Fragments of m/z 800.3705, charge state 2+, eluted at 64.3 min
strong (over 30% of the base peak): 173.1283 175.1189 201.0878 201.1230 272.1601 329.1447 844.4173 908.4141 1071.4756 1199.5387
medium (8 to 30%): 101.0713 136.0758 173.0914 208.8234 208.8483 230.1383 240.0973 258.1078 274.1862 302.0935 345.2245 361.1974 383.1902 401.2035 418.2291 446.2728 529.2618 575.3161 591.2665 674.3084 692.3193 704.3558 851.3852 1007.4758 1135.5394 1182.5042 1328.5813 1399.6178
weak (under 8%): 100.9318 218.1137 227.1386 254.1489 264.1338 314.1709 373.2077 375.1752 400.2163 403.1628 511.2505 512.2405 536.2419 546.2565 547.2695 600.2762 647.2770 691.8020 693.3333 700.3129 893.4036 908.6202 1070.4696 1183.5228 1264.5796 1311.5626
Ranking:
1. SLAEQYGM(+15.99)EETAVR | almost certain
Elemental formula: C66H106N18O26S | Theoretical neutral mass: 1598.7246 Da | Explained intensity: 90% | Cleavages seen: 12 of 13 | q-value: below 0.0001 | From protein: Trigger factor (tig, A0A3S6QQN0) | Position in protein: 386-399 | Taxon: Liquorilactobacillus hordei
Ion assignments: Imm-Q 101.0713 | Imm-Y 136.0758 | int. TA 173.0914 | a2 173.1283 | y1 175.1189 | int. AE 201.0878 | b2 201.1230 | int. EQ-H2O 240.0973 | b3-H2O 254.1489 | int. EQ 258.1078 | b3 272.1601 | y2 274.1862 | int. LAE 314.1709 | int. AEQ 329.1447 | y3 345.2245 | a4 373.2077 | b4-H2O 383.1902 | b4 401.2035 | y4 446.2728 | b5-H2O 511.2505 | b5-NH3 512.2405 | b5 529.2618 | y9++ 536.2419 | y5 575.3161 | y10-H2O++ 591.2665 | y10++ 600.2762 | b6-H2O 674.3084 | y12-NH3++ 691.8020 | b6 692.3193 | y12++ 700.3129 | y6 704.3558 | y8-CH4SO 844.4173 | y7 851.3852 | y8 908.4141 | y9-CH4SO 1007.4758 | y9 1071.4756 | y10-CH4SO 1135.5394 | y10-NH3 1182.5042 | y10 1199.5387 | y11-CH4SO 1264.5796 | y11-NH3 1311.5626 | y11 1328.5813 | y12 1399.6178

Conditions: The digest was prepared with trypsin. Spectra were acquired by HCD fragmentation; the instrument was Q Exactive HF.